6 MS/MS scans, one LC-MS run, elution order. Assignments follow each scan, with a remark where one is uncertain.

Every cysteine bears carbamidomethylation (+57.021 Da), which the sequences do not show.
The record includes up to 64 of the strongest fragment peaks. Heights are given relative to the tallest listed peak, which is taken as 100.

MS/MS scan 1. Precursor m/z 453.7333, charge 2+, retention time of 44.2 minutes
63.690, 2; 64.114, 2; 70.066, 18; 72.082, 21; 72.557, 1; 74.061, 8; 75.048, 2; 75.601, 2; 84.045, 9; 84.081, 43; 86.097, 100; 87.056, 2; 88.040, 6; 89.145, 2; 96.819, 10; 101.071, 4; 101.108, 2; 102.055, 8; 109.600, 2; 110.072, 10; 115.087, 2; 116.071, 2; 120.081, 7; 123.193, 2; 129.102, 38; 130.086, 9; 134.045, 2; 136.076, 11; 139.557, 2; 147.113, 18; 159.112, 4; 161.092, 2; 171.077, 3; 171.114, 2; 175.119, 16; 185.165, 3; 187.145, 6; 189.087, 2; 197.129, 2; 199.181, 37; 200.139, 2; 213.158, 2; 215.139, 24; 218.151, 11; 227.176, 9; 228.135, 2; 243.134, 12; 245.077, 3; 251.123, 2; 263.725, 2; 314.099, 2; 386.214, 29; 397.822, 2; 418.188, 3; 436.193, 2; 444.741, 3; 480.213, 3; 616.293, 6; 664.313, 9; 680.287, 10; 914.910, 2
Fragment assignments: no assignments
Match: no confident match

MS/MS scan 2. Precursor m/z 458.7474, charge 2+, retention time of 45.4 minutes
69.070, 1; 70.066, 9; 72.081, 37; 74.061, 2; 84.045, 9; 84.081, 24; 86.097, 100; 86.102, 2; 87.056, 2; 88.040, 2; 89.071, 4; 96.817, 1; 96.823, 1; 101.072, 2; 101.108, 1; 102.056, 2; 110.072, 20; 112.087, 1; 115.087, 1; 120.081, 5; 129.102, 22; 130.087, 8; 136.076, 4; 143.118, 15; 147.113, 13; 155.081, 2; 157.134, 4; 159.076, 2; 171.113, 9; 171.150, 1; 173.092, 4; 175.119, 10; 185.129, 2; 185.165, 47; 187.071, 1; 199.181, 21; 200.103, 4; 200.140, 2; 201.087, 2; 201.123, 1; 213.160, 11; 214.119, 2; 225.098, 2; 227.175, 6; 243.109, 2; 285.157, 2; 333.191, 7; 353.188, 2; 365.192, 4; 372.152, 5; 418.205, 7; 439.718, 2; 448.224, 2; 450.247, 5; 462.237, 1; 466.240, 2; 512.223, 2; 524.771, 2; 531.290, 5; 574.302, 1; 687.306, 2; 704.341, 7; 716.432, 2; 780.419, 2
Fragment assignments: 72.08 -> imm. V; 84.05 -> imm. E-H2O; 84.08 -> imm. K-NH3; 86.10 -> imm. L/I; 87.06 -> imm. N; 101.07 -> imm. Q; 101.11 -> imm. K; 102.06 -> imm. E; 129.10 -> y1-H2O; 130.09 -> y1-NH3; 147.11 -> y1; 185.17 -> a2; 213.16 -> b2; 214.12 -> int(VN); 243.11 -> int(NQ); 333.19 -> y2; 372.15 -> int(NQE); 462.24 -> y3; 687.31 -> y5-NH3; 704.34 -> y5
Match: LVNQEWK
Certainty: tentative

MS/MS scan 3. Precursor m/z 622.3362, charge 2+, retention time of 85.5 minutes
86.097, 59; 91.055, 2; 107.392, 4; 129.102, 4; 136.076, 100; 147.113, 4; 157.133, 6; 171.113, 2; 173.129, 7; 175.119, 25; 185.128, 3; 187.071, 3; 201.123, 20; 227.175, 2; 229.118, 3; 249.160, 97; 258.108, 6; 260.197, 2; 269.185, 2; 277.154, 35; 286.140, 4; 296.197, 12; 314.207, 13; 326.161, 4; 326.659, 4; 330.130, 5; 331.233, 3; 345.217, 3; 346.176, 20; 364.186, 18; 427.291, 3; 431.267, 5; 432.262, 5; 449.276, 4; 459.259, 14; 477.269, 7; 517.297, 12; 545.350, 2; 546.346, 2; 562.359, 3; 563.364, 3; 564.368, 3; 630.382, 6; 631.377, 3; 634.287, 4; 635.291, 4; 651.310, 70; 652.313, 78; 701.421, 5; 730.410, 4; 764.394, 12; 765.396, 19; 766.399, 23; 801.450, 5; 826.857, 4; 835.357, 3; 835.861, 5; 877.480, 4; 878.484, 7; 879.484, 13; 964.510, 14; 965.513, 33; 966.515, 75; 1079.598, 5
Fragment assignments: no assignments
Match: no peptide assigned
Some peaks fit a peptide that may have been co-isolated: YLSLLPYTDR [z=2] - 175.12 -> y1; 277.15 -> b2; 364.19 -> b3; 477.27 -> b4; 651.31 -> y5; 764.39 -> y6; 877.48 -> y7; 964.51 -> y8

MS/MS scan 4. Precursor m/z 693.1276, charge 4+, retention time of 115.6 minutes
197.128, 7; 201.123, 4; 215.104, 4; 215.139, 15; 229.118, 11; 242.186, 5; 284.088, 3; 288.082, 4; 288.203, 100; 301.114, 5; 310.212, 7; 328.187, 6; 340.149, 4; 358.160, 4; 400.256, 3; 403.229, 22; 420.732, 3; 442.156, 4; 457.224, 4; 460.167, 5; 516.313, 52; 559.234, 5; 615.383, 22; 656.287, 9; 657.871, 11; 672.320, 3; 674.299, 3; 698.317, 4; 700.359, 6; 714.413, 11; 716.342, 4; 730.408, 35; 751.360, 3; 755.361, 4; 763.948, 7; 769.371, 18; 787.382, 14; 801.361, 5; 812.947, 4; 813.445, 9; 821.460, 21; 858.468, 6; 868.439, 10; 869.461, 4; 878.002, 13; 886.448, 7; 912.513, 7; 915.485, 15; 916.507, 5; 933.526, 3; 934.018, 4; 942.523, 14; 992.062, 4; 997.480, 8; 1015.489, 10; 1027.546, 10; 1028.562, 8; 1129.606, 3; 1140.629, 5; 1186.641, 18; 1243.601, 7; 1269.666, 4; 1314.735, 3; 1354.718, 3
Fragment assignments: no assignments
Match: unassigned

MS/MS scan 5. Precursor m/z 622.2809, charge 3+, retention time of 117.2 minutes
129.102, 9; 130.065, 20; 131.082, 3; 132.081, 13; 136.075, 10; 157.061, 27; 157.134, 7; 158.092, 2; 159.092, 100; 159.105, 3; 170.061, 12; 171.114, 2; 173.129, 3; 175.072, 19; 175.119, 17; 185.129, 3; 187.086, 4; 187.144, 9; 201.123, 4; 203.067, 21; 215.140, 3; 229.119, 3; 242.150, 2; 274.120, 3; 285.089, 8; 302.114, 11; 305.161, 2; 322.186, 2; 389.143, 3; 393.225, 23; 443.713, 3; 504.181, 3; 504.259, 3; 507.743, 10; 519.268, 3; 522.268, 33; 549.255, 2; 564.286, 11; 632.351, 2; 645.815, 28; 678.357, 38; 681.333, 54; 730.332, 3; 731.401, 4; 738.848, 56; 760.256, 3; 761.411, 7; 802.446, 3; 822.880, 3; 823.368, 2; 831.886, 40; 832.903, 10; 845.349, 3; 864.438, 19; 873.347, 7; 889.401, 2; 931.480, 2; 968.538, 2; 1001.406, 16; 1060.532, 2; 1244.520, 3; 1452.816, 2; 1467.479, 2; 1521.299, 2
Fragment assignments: no assignments
Match: unidentified

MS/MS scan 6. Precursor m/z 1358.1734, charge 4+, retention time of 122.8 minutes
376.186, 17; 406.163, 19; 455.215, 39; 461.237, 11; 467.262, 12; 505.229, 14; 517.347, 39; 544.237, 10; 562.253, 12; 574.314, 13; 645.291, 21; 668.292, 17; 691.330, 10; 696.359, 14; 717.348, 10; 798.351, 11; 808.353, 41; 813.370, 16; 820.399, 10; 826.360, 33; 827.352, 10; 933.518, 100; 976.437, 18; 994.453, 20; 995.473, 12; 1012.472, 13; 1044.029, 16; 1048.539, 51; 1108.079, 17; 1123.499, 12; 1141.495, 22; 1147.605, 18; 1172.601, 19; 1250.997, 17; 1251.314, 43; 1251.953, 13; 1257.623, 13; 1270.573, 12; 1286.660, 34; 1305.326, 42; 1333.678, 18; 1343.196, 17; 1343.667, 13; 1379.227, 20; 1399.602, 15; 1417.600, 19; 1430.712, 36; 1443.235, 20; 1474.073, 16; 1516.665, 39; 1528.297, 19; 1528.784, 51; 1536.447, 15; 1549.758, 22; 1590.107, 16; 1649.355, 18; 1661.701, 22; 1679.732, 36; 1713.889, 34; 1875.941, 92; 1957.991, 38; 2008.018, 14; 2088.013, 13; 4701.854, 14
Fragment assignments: no assignments
Match: not identified

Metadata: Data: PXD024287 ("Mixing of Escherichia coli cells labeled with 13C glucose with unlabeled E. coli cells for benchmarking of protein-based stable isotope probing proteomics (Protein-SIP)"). The sample was sourced from Escherichia coli. Conditions of this sample: strain: K-12; material: cell pellet; medium: M9 minimal medium with glucose. The peptides come from proteins digested with trypsin. MS2 spectra: HCD, acquired on Q Exactive Plus.